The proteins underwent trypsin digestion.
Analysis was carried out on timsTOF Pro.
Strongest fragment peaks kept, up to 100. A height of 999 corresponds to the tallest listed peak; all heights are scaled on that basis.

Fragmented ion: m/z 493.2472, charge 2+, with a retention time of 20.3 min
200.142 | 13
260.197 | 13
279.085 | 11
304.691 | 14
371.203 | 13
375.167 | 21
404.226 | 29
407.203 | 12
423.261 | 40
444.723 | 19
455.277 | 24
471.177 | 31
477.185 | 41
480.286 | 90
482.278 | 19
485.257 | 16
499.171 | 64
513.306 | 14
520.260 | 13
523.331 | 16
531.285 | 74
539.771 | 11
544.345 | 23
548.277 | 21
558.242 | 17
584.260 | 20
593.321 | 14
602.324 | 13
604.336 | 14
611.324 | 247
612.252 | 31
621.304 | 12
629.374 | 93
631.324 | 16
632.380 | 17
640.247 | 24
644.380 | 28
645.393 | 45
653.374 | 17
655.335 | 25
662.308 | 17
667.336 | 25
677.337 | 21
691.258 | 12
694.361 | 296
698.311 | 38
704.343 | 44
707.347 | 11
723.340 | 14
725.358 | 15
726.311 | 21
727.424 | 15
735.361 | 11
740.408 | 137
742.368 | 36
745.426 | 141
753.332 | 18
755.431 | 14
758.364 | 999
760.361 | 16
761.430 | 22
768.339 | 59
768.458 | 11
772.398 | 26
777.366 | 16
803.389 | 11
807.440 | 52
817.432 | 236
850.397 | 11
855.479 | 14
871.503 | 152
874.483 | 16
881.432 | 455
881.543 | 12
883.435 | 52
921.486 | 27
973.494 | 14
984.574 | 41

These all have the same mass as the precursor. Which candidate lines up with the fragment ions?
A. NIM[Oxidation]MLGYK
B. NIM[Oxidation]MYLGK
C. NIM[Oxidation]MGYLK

The answer is C, NIM[Oxidation]MGYLK.

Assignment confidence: good
Assigned peaks: 260.197 y(2) +LK | 423.261 y(3) +Y | 480.286 y(4) +G | 611.324 y(5) +M | 758.364 y(6) +M[Oxidation] | 375.167 b(3) +NIM[Oxidation] | 694.361 y(6)-CH4SO | 807.440 y(7)-CH4SO | 200.142 a(2) | 499.171 internal-M[Oxidation]MGY